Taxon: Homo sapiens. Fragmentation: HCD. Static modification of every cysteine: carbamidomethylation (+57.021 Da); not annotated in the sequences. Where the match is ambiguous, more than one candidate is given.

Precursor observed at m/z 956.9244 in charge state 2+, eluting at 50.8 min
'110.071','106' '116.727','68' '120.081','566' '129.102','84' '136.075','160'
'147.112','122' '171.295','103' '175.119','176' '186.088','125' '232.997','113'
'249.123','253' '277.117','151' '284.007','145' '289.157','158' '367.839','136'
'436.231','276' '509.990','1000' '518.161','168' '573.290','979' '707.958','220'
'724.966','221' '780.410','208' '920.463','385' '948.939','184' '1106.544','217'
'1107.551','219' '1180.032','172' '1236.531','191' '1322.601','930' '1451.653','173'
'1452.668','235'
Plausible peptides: {"FENAESEADFSIHFNR": 0.99}
PTMs: none; Elemental formula: C84H117N23O29; Calculated monoisotopic mass: 1911.8388 Da; Bond coverage: 9 of 15
Fragment ions: {"H immonium": 110.071, "F immonium": 120.081, "y1": 175.119, "internal NA": 186.088, "a2": 249.123, "b2": 277.117, "y2": 289.157, "y3": 436.231, "y4": 573.290, "y7": 920.463, "y9": 1106.544, "y9+i": 1107.551, "y11": 1322.601, "y12": 1451.653, "y12+i": 1452.668}